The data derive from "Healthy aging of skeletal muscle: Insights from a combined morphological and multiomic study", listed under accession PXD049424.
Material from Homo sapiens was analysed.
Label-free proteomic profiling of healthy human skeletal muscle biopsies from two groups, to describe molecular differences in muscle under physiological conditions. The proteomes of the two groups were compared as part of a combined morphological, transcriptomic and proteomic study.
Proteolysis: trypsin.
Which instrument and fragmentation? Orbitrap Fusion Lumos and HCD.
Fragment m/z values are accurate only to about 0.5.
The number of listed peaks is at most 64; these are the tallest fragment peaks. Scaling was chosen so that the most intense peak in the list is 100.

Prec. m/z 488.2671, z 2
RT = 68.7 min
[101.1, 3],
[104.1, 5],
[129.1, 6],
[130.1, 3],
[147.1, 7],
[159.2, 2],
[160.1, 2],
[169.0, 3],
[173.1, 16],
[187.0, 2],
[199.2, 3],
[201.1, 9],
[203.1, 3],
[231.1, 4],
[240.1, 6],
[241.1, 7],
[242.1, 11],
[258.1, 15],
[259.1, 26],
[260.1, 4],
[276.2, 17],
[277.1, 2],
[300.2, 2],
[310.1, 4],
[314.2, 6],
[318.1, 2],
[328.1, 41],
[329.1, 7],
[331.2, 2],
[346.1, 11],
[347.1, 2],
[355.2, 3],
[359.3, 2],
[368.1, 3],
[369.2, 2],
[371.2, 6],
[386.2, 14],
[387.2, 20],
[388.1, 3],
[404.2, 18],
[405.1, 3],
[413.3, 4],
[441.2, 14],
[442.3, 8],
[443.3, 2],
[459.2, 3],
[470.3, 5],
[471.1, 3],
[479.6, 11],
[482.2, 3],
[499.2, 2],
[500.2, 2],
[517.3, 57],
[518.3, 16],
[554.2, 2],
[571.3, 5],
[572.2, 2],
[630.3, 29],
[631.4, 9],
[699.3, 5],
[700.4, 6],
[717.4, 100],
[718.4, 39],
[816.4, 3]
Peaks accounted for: 147.1 is y1 +K, 276.2 is y2 +E, 404.2 is y3 +Q, 517.3 is y4 +L, 630.3 is y5 +L, 717.4 is y6 +S, 816.4 is y7 +V, 259.1 is b2 +(fo)-MV, 346.1 is b3 +S, 459.2 is b4 +L, 129.1 is y1-18, 258.1 is y2-18, 386.2 is y3-18, 387.2 is y3-17, 500.2 is y4-17, 699.3 is y6-18, 241.1 is b2-18, 328.1 is b3-18, 441.2 is b4-18, 554.2 is b5-18, 231.1 is a2, 318.1 is a3, 479.6 is precursor-18(2+), 104.1 is imm M, 388.1 is y3-17+i, 405.1 is y3+i, 518.3 is y4+i, 631.4 is y5+i, 718.4 is y6+i
Likeliest peptide: (fo)-MVSLLQEK
Estimated probability: 60%
Precursor neutral mass: 974.520 Da